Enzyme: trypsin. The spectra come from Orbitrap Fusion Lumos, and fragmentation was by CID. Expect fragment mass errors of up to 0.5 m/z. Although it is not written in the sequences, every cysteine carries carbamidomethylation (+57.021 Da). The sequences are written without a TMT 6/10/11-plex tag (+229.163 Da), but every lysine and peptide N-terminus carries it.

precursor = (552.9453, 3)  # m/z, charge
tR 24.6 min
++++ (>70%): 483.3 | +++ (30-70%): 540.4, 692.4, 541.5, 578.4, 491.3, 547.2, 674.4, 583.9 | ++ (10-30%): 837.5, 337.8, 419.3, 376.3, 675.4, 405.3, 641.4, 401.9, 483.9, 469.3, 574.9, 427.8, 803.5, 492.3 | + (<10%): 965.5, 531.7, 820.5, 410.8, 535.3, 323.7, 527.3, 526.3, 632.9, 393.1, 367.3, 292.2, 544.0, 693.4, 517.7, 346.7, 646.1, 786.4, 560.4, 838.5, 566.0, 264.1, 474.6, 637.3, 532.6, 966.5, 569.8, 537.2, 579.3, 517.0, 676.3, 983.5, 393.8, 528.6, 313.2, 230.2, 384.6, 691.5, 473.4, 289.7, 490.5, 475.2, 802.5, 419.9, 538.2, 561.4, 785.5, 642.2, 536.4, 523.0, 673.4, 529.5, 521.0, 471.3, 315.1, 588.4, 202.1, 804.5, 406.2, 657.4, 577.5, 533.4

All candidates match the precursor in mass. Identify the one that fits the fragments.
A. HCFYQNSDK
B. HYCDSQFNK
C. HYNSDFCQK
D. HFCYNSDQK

Answer: A

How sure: almost certain, 99%
Fragment ions: [(264.1, "b2^2"), (337.8, "b3^2 or y4-H2O^2"), (346.7, "y4^2"), (367.3, "b1"), (376.3, "y1"), (401.9, "y5-H2O^2"), (410.8, "y5^2"), (419.3, "b4^2"), (483.3, "b5^2"), (491.3, "y2"), (527.3, "b2"), (540.4, "b6^2"), (547.2, "prec-H2O^3"), (560.4, "y3-H2O"), (561.4, "y3-H2O M+1"), (566.0, "y7^2"), (574.9, "b7-H2O^2"), (578.4, "y3"), (579.3, "y3 M+1"), (583.9, "b7^2"), (641.4, "b8^2"), (646.1, "y8^2"), (674.4, "b3"), (692.4, "y4"), (693.4, "y4 M+1"), (803.5, "y5-NH3"), (804.5, "y5-NH3 M+1"), (820.5, "y5"), (837.5, "b4"), (838.5, "b4 M+1"), (965.5, "b5")]